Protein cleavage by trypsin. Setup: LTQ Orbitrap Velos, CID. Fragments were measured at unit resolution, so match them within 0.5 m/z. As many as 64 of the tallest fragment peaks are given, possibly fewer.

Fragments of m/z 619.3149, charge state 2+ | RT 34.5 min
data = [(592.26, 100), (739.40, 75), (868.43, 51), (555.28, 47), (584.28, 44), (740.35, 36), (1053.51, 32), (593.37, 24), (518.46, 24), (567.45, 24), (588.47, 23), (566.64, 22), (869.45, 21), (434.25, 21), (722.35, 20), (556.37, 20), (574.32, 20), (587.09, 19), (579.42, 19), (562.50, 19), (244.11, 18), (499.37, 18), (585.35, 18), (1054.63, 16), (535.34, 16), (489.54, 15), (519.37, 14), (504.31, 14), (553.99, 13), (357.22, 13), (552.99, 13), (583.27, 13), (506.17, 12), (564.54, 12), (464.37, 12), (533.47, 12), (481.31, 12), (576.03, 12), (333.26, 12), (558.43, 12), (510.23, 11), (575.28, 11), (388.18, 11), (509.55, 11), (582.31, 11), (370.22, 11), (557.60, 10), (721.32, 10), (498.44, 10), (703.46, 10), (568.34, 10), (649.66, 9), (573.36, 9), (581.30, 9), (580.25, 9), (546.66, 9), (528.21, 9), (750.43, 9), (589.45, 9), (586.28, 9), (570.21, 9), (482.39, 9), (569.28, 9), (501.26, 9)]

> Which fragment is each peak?
- y3, 333.26
- y4, 434.25
- y5, 535.34
- y6, 592.26
- y7, 739.40
- y8, 868.43
- y10, 1053.51
- b4, 370.22
- b7, 703.46
- y6-H2O, 574.32
- y7-NH3, 722.35
- b5-H2O, 481.31
- y6 iso1, 593.37
- y7 iso1, 740.35
- y8 iso1, 869.45
- y10 iso1, 1054.63

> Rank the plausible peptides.
LAGQEFGTTTGR
ID confidence: 0.99

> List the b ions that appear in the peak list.
b4 and b7.

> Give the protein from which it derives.
Adenylosuccinate synthetase, chloroplastic (PURA, Q96529), residues 357 to 368 (shared; other genes: 1).